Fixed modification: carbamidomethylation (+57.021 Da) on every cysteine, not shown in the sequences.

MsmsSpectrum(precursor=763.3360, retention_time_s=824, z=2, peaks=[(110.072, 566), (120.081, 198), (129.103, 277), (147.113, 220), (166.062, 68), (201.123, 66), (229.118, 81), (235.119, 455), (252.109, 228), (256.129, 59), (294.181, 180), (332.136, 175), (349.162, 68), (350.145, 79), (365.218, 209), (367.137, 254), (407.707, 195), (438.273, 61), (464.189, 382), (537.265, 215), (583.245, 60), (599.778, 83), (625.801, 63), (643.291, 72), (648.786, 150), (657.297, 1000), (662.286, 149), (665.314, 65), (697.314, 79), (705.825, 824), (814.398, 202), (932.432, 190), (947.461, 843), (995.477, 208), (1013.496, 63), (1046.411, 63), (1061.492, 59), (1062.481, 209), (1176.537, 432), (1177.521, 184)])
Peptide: DPHNDPNAQGDAFK
Confidence in the match: very strong
Modified residues: none
Calculated monoisotopic mass: 1524.6593 Da
Explained intensity: 80%
Bonds covered: 11 of 13
Source protein: U1 small nuclear ribonucleoprotein 70 kDa (SNRNP70, P08621)
Precursor neutral mass: 1524.657 Da
Stretches of unproven order: P6-A8
Annotated peaks:
imm(H): 110.072
imm(F): 120.081
y1-H2O: 129.103
y1: 147.113
int. PH: 235.119
int. HN: 252.109
y2: 294.181
b3-H2O: 332.136
int. PHN: 349.162
b3: 350.145
y3: 365.218
int. HND: 367.137
b4: 464.189
y5: 537.265
int. PNAQGD: 583.245
y12-NH3^2: 648.786
y12^2: 657.297
y6: 665.314
y13-NH3^2: 697.314
y13^2: 705.825
y9: 947.461
b10: 1046.411
y10: 1062.481
y11: 1176.537

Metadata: Source organism: Homo sapiens. Sample conditions: run type: fraction series; strain: Hep3B; material: cells; health: hepatocellular carcinoma; method: Q Exactive, data-dependent LC-MS/MS; fraction: fraction 14. Fragmented by HCD.